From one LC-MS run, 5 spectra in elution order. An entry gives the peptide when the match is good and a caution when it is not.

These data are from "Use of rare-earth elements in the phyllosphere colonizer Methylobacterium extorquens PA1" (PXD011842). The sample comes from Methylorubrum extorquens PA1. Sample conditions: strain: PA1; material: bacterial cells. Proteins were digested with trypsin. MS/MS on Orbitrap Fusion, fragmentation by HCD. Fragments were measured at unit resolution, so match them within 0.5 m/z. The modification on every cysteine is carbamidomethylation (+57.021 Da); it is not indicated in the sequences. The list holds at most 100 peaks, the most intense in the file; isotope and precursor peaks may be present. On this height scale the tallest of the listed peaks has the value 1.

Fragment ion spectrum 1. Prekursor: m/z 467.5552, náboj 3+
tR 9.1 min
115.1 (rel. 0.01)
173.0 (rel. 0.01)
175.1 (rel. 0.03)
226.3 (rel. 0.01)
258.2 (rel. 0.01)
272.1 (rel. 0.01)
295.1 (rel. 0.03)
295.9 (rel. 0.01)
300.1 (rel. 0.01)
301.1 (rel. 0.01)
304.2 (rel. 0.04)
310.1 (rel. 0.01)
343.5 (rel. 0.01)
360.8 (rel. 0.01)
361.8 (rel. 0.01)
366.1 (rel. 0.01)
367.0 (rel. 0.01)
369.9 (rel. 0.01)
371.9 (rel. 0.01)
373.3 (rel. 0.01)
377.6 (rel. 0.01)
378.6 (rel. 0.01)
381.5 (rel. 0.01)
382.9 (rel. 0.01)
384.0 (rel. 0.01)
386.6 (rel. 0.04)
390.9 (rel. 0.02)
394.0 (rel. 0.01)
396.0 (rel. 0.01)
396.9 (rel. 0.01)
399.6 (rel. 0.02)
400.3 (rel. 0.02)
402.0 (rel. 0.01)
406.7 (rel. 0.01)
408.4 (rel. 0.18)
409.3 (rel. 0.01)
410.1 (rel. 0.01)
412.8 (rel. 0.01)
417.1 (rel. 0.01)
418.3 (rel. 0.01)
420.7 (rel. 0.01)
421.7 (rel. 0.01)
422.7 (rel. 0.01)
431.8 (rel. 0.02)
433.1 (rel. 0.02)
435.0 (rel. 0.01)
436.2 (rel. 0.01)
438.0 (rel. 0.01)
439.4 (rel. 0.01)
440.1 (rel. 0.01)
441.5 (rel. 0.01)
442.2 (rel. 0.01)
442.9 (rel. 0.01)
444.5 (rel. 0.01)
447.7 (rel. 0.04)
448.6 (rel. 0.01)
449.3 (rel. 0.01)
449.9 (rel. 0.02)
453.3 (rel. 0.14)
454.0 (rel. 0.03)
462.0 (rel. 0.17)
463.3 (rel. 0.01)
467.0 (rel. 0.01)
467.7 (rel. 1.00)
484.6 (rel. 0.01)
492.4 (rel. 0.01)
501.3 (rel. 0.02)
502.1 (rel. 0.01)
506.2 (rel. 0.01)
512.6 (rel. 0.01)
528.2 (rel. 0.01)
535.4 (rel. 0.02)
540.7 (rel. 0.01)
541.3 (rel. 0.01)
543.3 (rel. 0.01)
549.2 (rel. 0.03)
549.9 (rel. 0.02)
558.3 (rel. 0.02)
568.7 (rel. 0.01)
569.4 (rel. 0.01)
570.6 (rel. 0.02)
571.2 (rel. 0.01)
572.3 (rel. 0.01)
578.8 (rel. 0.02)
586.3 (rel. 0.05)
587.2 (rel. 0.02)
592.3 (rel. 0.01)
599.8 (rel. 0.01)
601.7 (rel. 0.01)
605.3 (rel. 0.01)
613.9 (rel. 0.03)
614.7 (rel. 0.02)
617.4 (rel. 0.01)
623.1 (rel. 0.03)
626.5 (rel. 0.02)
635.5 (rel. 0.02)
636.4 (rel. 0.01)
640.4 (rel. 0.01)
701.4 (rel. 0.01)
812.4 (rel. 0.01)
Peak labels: 175.1: y1 +R; 304.2: y2 +E; 433.1: y3 +E; 295.1: y4^2 +R; 408.4: y6^2 +PE; 501.3: y8^2 +GE; 386.6: y9^3 +R; 115.1: b1 +(carb)-A; 400.3: b3 +ER; 586.3: b5 +GE; 812.4: b7 +PE; 549.2: b9^2 +RE; 613.9: b10^2 +E; 462.0: prec-18^3; 587.2: b5 iso1
Best match: (carb)-AERGEPEREER
Match confidence: 0.80
Also possible: none close

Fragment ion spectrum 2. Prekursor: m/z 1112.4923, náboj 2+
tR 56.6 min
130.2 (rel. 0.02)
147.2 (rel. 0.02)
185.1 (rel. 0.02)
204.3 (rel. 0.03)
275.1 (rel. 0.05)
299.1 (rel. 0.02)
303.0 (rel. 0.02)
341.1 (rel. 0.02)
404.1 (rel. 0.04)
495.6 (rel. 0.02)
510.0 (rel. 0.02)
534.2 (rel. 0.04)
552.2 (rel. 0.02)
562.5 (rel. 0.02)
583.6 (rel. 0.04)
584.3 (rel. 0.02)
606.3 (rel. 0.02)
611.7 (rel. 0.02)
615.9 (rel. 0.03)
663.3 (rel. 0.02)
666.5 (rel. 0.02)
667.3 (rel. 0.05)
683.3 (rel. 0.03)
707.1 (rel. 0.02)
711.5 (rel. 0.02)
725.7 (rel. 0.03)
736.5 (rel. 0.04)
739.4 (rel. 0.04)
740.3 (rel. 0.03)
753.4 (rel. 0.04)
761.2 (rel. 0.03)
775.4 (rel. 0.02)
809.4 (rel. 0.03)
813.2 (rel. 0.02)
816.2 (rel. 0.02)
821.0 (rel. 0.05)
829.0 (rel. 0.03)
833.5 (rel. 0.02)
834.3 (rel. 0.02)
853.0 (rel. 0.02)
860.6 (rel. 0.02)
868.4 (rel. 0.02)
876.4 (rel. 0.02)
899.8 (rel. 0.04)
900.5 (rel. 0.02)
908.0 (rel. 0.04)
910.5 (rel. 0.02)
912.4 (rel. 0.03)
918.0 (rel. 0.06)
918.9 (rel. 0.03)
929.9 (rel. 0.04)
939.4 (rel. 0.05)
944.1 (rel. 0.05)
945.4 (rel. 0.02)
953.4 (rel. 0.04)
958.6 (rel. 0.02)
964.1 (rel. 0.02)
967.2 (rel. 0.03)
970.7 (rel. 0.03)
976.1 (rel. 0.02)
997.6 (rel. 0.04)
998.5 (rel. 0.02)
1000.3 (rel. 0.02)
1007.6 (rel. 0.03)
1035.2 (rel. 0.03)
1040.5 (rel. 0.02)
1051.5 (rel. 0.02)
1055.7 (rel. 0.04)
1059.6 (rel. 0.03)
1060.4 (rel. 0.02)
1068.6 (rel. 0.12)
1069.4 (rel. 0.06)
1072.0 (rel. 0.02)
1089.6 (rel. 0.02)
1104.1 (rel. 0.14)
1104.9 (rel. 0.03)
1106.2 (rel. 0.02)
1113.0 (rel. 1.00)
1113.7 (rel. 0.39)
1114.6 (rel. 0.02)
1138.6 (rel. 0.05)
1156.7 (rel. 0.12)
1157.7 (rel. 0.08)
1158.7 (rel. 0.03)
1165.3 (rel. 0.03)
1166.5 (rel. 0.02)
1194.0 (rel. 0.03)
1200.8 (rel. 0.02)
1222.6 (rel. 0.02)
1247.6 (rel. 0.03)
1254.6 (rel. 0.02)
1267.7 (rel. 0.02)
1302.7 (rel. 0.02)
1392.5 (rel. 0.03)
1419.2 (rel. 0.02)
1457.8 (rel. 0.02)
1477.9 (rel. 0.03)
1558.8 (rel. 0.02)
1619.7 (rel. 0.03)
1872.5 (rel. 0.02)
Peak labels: 147.2: y1 +K; 204.3: y2 +G; 275.1: y3 +A; 404.1: y4 +E; 606.3: y6 +SD; 833.5: y8 +NL; 1059.6: y10 +PE; 1156.7: y11 +P; 552.2: b4; 667.3: b5 +D; 939.4: b8 +TGN; 1068.6: b9 +E; 1165.3: b10 +P; 945.4: y9-17; 1267.7: y12-18; 534.2: b4-18; 1051.5: b9-17; 1040.5: a9; 1060.4: y10 iso1; 1069.4: b9 iso1; 1157.7: y11 iso1; 1166.5: b10 iso1
Best match: (fo)-FYRGDTGNEPPENLSDEAGK
Match confidence: 0.85
Also possible: none close
Mass error: -0.7 ppm
Bond coverage: 11 of 19

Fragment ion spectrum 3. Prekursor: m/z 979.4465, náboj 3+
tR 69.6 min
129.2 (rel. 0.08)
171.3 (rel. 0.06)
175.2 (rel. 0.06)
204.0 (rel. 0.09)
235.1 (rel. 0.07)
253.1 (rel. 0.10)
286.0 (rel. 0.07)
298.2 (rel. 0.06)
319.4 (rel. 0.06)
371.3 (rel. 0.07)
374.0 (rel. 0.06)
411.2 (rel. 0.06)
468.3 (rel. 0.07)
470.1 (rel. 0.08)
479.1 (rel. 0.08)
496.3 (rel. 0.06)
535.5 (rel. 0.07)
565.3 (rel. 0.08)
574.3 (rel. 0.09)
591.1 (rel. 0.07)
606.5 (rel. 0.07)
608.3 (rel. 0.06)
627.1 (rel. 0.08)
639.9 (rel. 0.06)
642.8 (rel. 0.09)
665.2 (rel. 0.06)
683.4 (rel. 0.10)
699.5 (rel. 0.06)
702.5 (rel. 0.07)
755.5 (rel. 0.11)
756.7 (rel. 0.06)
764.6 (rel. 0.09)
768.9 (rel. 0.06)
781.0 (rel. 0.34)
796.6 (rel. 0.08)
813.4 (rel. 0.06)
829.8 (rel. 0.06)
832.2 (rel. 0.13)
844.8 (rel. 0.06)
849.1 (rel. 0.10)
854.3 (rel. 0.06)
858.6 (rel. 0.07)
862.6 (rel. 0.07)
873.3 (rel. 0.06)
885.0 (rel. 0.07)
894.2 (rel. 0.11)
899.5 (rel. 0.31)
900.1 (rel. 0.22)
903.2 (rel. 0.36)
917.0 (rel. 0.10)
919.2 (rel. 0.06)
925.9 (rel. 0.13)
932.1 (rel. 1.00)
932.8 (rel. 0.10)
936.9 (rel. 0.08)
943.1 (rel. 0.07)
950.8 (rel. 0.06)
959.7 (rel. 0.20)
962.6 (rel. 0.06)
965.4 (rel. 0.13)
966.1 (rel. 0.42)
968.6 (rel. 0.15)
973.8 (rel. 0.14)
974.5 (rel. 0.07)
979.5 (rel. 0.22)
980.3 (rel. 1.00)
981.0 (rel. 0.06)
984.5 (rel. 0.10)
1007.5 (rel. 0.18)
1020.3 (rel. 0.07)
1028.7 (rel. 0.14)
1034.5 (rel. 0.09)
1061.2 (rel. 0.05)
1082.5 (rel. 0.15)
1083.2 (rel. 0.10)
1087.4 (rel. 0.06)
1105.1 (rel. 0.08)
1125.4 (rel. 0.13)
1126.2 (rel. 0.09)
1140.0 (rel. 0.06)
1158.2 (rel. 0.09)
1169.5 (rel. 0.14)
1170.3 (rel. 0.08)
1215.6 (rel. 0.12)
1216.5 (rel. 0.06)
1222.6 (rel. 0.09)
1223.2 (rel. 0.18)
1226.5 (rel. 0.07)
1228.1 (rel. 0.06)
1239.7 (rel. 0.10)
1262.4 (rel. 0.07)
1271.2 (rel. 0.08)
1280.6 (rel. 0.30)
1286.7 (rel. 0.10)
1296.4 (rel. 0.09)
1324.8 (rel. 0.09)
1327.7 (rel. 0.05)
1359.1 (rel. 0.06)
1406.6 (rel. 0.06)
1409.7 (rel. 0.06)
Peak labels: 204.0: y2 +GK; 319.4: y3 +D; 1034.5: y9; 574.3: y10^2 +L; 639.9: y11^2 +M; 1409.7: y12 +M; 899.5: y23^3; 1087.4: b8; 1215.6: b10 +AG; 608.3: b10^2; 764.6: b13^2 +VNV; 829.8: b14^2 +M; 129.2: y1-18; 1296.4: b11-18; 973.8: prec-18^3; 1216.5: b10 iso1
Best match: (carb)-TPHDEWDYAGVNVMMLSEQKDKDGK
Match confidence: 0.25
Also possible: none close

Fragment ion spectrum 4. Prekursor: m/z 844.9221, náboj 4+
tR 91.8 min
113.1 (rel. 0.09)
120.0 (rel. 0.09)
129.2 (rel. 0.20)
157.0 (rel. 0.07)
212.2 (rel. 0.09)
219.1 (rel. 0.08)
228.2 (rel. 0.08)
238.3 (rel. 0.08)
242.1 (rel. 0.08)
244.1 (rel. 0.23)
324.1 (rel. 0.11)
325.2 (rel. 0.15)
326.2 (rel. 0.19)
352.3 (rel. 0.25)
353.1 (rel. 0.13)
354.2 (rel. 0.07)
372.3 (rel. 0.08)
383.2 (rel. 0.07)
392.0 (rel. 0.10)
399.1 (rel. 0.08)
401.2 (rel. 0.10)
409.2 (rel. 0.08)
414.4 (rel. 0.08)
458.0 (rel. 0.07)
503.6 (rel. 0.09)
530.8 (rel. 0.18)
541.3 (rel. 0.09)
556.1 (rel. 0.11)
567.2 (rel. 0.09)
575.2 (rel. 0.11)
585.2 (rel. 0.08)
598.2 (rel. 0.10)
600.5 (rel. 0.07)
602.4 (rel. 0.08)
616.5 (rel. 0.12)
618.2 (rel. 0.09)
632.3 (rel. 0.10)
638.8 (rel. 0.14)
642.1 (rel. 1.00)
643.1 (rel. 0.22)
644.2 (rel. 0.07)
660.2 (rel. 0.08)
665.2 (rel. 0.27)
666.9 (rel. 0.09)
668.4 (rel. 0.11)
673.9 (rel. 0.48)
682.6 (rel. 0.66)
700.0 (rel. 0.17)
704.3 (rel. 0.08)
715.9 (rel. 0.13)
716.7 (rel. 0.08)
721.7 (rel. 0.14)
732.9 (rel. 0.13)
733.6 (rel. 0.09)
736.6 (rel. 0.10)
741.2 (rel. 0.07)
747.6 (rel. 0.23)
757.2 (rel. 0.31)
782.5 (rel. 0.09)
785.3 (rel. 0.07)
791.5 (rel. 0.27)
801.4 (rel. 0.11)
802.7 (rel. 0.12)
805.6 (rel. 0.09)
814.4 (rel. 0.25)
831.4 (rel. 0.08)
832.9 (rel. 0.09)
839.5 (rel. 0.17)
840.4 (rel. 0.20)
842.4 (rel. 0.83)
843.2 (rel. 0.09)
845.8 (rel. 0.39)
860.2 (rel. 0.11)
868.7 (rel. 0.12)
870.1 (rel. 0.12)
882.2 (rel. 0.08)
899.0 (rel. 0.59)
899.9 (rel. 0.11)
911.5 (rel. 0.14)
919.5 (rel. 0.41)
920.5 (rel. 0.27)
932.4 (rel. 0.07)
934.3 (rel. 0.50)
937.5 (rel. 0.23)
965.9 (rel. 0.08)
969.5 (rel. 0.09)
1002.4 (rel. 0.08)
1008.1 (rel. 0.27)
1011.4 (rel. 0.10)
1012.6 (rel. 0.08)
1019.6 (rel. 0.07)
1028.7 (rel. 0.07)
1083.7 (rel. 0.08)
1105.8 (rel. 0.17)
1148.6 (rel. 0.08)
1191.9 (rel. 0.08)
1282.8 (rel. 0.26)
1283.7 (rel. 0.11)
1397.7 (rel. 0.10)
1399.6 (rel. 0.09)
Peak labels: none
Best match: no reliable match

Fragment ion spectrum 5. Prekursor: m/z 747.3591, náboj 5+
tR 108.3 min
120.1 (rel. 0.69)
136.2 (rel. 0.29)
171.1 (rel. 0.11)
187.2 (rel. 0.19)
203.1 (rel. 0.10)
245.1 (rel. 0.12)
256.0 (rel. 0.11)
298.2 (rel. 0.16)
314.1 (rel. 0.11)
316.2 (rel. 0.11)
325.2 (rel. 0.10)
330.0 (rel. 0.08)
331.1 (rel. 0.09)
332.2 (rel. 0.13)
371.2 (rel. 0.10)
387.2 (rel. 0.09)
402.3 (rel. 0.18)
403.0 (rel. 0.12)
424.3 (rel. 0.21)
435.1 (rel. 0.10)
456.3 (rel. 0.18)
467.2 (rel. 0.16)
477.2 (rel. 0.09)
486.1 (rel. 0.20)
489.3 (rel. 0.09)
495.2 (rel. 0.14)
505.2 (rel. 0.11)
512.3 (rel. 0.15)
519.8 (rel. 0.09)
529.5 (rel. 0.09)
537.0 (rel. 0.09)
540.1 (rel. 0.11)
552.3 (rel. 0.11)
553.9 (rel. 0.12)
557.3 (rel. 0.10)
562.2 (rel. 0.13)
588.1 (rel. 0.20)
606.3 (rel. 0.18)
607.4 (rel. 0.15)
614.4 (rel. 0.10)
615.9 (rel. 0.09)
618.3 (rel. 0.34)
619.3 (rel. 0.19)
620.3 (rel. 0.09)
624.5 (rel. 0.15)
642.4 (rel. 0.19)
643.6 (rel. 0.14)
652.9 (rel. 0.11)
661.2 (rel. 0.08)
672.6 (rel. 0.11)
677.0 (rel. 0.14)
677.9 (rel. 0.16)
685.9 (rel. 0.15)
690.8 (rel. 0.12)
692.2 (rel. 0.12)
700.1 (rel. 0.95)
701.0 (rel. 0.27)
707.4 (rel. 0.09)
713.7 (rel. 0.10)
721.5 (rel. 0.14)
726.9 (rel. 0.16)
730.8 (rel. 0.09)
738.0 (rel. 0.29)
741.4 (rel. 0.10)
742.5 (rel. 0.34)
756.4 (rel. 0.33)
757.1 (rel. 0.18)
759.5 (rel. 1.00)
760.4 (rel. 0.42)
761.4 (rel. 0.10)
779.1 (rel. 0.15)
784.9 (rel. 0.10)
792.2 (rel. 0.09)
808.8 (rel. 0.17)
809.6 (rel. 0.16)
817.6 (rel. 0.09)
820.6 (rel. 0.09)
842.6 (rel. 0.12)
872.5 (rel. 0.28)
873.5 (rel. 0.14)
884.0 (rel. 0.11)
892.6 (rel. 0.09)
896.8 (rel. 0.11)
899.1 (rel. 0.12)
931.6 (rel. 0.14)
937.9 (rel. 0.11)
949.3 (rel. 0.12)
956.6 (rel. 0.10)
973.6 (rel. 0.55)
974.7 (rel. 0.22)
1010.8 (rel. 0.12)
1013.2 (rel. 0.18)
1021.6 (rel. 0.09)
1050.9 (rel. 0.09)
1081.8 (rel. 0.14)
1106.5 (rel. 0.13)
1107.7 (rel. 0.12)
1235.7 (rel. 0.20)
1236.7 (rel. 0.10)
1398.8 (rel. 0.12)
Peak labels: 402.3: y3 +HFV; 759.5: y7; 872.5: y8 +I; 973.6: y9 +T; 371.2: b4; 553.9: b11^2; 1235.7: b12 +E; 618.3: b12^2; 1398.8: b13 +Y; 700.1: b13^2; 756.4: b14^2 +L; 792.2: b15^2 +A; 1021.6: b20^2; 741.4: y7-18; 742.5: y7-17; 956.6: y9-17; 120.1: imm(F); 136.2: imm(Y); 760.4: y7 iso1; 873.5: y8 iso1; 974.7: y9 iso1; 1236.7: b12 iso1
Best match: LGEADEIAHAVEYLASDEAGFVNGSTLTIN(deam)GGQHFV
Match confidence: 0.70
Also possible: LGEADEIAHAVEYLASDEAGFVNGSTLTINGGQ(deam)HFV (prob. 0.15)
Positional isomers that this scan does not fully resolve.